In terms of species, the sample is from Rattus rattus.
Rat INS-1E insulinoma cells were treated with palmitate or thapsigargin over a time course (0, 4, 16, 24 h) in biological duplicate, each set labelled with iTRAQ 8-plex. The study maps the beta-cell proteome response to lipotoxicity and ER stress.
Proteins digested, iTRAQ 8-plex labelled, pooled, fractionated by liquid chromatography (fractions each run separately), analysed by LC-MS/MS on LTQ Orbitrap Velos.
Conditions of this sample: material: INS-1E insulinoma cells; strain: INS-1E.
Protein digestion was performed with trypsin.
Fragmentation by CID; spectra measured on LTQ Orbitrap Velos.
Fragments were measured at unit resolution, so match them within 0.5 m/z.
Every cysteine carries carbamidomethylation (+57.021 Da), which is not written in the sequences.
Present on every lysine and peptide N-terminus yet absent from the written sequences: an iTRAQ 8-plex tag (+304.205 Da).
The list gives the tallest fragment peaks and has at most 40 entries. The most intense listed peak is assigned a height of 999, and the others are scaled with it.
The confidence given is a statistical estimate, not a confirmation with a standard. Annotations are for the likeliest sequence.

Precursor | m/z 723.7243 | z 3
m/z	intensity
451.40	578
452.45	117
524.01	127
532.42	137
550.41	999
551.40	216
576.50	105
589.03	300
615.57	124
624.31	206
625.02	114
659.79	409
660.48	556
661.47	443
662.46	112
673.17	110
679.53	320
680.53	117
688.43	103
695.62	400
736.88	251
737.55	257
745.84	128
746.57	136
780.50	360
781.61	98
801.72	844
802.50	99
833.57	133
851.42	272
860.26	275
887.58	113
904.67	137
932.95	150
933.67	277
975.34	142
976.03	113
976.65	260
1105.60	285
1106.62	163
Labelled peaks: 451.40: y1; 550.41: y2; 679.53: y3; 780.50: y4; 532.42: b2; 887.58: b5; 1105.60: b6; 589.03: b7(2+); 624.31: b8(2+); 659.79: b9(2+); 695.62: b10(2+); 860.26: b13(2+); 833.57: y5-18; 976.65: y7-17; 524.01: y8-18(2+); 615.57: b8-18(2+); 801.72: b12-18(2+); 452.45: y1 13C; 551.40: y2 13C; 680.53: y3 13C; 781.61: y4 13C; 1106.62: b6 13C
Likeliest peptide: NLEPEW(diox)AAAATEVK - 90%
Mods: dioxidation on W6
Calculated monoisotopic mass: 2168.1575 Da
Precursor mass error: -2.9 ppm
Intensity explained: 65%
Backbone bonds with an ion: 10 of 13
Measured neutral mass: 2168.151 Da
Order not shown by the fragments: N1-L2, E3-E5